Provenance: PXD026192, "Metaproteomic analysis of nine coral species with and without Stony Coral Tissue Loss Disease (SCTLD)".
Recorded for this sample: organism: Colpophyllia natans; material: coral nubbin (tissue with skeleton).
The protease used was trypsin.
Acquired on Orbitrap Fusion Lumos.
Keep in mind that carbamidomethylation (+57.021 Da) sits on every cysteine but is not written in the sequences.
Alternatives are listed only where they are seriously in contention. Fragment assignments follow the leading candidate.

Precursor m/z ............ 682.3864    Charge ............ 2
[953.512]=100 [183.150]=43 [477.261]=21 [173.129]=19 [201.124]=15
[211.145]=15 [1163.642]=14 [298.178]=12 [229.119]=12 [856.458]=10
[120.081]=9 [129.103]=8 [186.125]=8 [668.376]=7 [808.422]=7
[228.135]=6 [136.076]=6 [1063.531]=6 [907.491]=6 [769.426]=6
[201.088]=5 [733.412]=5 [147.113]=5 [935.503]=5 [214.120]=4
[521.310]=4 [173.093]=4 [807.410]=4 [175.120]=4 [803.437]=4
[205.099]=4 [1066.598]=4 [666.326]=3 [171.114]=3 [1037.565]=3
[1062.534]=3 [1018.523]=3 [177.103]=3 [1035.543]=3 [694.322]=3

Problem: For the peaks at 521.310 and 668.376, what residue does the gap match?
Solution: For a gap of 147.066, the match is phenylalanine (F), with residue mass 147.068.

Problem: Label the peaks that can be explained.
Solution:
y1 +K: 147.11
y5: 521.31
y6 +F: 668.38
y7 +T: 769.43
y8 +S: 856.46
y9 +P: 953.51
y9++: 477.26
y10 +I: 1066.60
y11 +P: 1163.64
b2 +SL: 201.12
b3 +P: 298.18
y1-H2O: 129.10
y9-H2O: 935.50
a2: 173.13
internal-FG-CO: 177.10
internal-LP-CO: 183.15
internal-FG: 205.10
internal-LP: 211.15
F immonium: 120.08

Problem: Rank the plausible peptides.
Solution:
1. SLPIPSTFGGFLK - almost certain

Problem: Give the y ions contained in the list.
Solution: y1, y5, y6, y7, y8, y9, y10 and y11.

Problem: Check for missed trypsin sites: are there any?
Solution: None were missed.

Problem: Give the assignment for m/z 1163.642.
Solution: It is y11 at m/z 1163.642: the last 11 residues (PIPSTFGGFLK), charge 1+.